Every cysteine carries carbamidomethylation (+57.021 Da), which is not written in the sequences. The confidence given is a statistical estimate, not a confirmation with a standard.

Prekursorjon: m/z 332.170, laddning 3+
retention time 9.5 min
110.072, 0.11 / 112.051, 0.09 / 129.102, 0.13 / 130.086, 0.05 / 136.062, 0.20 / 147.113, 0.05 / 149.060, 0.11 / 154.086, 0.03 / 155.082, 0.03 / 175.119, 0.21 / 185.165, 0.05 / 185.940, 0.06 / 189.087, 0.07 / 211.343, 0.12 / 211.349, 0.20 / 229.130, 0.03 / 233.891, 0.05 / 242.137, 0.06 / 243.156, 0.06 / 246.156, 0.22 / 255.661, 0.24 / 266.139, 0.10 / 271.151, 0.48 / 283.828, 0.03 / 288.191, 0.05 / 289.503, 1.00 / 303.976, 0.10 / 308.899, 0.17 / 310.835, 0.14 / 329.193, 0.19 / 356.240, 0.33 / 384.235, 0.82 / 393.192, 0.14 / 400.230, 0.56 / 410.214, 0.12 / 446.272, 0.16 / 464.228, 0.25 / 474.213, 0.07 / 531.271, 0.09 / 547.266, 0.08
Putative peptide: RNLM[Oxidation]AM[Oxidation]AR - very strong
Mods: oxidation on M4 and oxidation on M6
Molecular formula: C38H71N15O12S2
Protein match: Synaptic vesicle membrane protein VAT-1 homolog (Vat1, Q62465)
Location: 309-316
Taxon: Mus musculus
Measured neutral mass: 993.488 Da
Residues whose order the peaks leave open: R1-N2
Annotated peaks:
110.072, 0.11 "n/a" / 112.051, 0.09 "n/a" / 129.102, 0.13 "n/a" / 130.086, 0.05 "n/a" / 136.062, 0.20 "n/a" / 147.113, 0.05 "n/a" / 149.060, 0.11 "n/a" / 154.086, 0.03 "n/a" / 155.082, 0.03 "n/a" / 175.119, 0.21 "y1" / 185.165, 0.05 "n/a" / 185.940, 0.06 "n/a" / 189.087, 0.07 "n/a" / 211.343, 0.12 "n/a" / 211.349, 0.20 "n/a" / 229.130, 0.03 "y2-NH3" / 233.891, 0.05 "n/a" / 242.137, 0.06 "n/a" / 243.156, 0.06 "a2" / 246.156, 0.22 "y2" / 255.661, 0.24 "n/a" / 266.139, 0.10 "b4²⁺" / 271.151, 0.48 "b2" / 283.828, 0.03 "n/a" / 288.191, 0.05 "n/a" / 289.503, 1.00 "n/a" / 303.976, 0.10 "n/a" / 308.899, 0.17 "n/a" / 310.835, 0.14 "prec-CH4SO³⁺" / 329.193, 0.19 "y3-CH4SO" / 356.240, 0.33 "a3" / 384.235, 0.82 "b3" / 393.192, 0.14 "y3" / 400.230, 0.56 "y4-CH4SO" / 410.214, 0.12 "n/a" / 446.272, 0.16 "n/a" / 464.228, 0.25 "y4" / 474.213, 0.07 "n/a" / 531.271, 0.09 "b4" / 547.266, 0.08 "y5-CH4SO"

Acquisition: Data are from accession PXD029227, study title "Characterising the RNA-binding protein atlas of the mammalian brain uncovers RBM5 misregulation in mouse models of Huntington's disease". Material from Mus musculus was analysed. Sample details: material: brain hemisphere dissociated cells; genotype: wild type (R6/2 littermate); treatment: not cross-linked; extract: oligo(dT) pull-down of RNA-bound peptides; method: Q Exactive HF, C18 nanoLC, DDA. Proteolytic enzyme: trypsin. How were the ions fragmented? By HCD.